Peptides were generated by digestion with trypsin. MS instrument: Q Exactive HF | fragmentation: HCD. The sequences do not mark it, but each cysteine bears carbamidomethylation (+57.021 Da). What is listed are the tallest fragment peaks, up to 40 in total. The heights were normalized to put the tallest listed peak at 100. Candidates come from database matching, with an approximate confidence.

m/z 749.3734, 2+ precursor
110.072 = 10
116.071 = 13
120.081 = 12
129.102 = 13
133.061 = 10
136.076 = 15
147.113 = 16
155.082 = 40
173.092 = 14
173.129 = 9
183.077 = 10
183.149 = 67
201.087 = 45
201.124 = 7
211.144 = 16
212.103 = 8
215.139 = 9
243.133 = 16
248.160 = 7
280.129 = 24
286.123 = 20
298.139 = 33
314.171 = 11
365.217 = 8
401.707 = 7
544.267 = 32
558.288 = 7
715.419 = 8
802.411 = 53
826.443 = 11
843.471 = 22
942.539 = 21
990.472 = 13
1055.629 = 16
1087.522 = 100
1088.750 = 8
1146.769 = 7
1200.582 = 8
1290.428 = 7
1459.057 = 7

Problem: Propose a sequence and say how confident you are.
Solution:
- EAPLPGMPFGEGPAK | firm, 99%

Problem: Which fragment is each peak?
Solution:
m/z 120.081: imm F
m/z 129.102: y1-H2O+
m/z 147.113: y1+
m/z 155.082: int(PG)
m/z 173.092: a2+
m/z 183.077: b2-H2O+
m/z 183.149: int(PL-CO)
m/z 201.087: b2+
m/z 201.124: y2-NH3+
m/z 211.144: int(PL)
m/z 280.129: b3-H2O+
m/z 286.123: int(PGM)
m/z 298.139: b3+
m/z 365.217: int(PLPG)
m/z 401.707: y8++
m/z 544.267: y11++
m/z 558.288: y6+
m/z 802.411: y8+
m/z 990.472: y10+
m/z 1087.522: y11+